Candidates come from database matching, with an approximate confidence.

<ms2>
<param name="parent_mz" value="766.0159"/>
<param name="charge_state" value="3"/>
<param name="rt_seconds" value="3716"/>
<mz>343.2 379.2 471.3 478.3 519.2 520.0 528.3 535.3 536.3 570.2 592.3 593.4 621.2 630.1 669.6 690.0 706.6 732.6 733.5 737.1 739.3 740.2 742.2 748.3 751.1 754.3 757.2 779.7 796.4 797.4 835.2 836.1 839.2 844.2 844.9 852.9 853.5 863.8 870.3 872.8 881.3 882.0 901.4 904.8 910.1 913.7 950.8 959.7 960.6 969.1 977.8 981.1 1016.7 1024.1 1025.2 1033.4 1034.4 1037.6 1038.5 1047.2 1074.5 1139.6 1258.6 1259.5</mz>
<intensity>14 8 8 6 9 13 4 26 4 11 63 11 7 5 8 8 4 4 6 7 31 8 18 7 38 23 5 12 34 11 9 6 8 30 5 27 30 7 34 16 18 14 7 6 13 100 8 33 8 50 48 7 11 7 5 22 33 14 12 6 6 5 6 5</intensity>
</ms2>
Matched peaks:
* 379.2 = y3 +M(ox)GR
* 478.3 = y4 +V
* 535.3 = y5 +G
* 592.3 = y6 +G
* 739.3 = y7 +F
* 796.4 = y8 +G
* 1074.5 = y10 +DY
* 706.6 = y13++ +HIS
* 870.3 = y16++ +PTE
* 913.7 = y17++ +S
* 977.8 = y18++ +Q
* 1034.4 = y19++ +L
* 343.2 = b3 +NDL
* 471.3 = b4 +Q
* 751.1 = b13++
* 779.7 = b14++ +G
* 852.9 = b15++ +F
* 881.3 = b16++ +G
* 910.1 = b17++ +G
* 959.7 = b18++ +V
* 1033.4 = b19++ +M(ox)
* 1024.1 = b19-H2O++
* 536.3 = y5 M+1
* 593.4 = y6 M+1
* 740.2 = y7 M+1
* 797.4 = y8 M+1
Likeliest peptide: NDLQSPTEHISDYGFGGVM(ox)GR, almost certain
Formula: C97H146N28O35S | Theoretical neutral mass: 2295.0226 Da | Precursor error: +1.4 ppm | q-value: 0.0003

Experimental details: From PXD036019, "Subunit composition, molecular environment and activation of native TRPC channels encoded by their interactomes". The study covers Mus musculus and Rattus norvegicus. Sample details: material: brain plasma membrane-enriched fraction; extract: solubilised in ComplexioLyte CL-91. The protease here was trypsin. Expect fragment mass errors of up to 0.5 m/z.